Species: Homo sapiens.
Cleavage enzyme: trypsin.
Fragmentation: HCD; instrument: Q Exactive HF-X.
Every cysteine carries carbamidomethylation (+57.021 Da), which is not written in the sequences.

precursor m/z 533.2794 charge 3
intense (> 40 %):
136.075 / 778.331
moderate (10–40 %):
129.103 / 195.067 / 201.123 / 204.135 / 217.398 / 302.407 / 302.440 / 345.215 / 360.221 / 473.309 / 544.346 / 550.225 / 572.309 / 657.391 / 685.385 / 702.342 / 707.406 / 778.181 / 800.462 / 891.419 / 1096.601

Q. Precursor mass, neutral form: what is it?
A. With 1.00728 as the proton mass, (m/z − 1.00728) × 3 = 1596.816 Da.

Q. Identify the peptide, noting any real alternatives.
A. RN[Deamidated]DYLDIYAIGVGK 95%

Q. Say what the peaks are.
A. 778.33 b6 | 136.08 Imm-Y | 550.23 b4 | 891.42 b7 | 707.41 y7 | 473.31 y5 | 544.35 y6 | 360.22 y4 | 129.10 y1-H2O | 204.14 y2

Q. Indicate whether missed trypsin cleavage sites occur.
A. Number missed: 1, directly after R1.

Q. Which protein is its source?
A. Complement C2 (C2, P06681), residues 402 to 415.

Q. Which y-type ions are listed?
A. y2, y4, y5, y6 and y7.